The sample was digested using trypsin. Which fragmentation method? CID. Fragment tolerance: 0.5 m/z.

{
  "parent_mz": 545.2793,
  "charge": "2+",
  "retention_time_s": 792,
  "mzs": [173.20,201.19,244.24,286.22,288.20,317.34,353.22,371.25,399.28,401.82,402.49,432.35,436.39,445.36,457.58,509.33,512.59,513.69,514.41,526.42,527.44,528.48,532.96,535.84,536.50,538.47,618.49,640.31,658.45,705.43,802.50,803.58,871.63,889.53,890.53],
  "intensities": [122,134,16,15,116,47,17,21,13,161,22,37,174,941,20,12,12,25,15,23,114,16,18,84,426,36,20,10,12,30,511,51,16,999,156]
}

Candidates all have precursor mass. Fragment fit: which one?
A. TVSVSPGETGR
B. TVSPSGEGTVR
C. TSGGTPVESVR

The answer is B, TVSPSGEGTVR.

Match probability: 99%
Fragment ions: a2 = 173.20, b2 = 201.19, b3 = 288.20, y8²⁺ = 401.82, y4 = 432.35, y9-H2O²⁺ = 436.39, y9²⁺ = 445.36, precursor-H2O²⁺ = 536.50, y6 = 618.49, y7 = 705.43, y8 = 802.50, y8 iso1 = 803.58, y9 = 889.53, y9 iso1 = 890.53